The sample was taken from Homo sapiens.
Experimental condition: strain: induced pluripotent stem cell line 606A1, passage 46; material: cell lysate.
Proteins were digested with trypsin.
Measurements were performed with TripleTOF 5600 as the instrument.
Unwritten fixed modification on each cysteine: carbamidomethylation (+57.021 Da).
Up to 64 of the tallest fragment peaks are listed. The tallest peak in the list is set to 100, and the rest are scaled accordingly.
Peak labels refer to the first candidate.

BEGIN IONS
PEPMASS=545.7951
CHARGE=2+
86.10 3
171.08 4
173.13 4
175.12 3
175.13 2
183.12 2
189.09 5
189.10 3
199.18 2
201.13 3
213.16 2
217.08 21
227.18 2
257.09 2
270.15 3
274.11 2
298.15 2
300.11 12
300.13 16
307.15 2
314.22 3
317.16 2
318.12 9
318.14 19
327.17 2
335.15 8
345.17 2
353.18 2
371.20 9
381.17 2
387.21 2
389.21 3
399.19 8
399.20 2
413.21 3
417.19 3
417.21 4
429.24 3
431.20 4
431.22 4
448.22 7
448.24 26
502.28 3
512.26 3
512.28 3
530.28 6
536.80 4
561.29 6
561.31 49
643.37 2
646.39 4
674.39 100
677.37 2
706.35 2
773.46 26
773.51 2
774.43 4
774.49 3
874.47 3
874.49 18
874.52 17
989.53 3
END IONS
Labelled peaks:
175.12 → y1+
335.15 → y2+
448.24 → y3+
561.31 → y4+
674.39 → y5+
773.46 → y6+
874.52 → y7+
989.53 → y8+
217.08 → b2+
318.14 → b3+
417.21 → b4+
530.28 → b5+
643.37 → b6+
318.12 → y2-NH3+
300.11 → b3-H2O+
399.19 → b4-H2O+
512.28 → b5-H2O+
189.09 → a2+
389.21 → a4+
536.80 → precursor-H2O++
201.13 → int(TV)
213.16 → int(VL)
429.24 → int(DTVL)
Sequences that fit:
1. TDTVLILCR | 99%
PTMs: only the fixed ones | Theoretical neutral mass: 1089.5852 Da | Precursor error: -8.8 ppm | Share of listed intensity explained: 70% | Cleavages seen: 8 of 8 | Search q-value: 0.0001 | From protein: Calcyclin-binding protein (CACYBP, Q9HB71) | Residues: 147-155 | Protein's organism: Homo sapiens | Neutral mass: 1089.576 Da | Residues the ladder does not order: none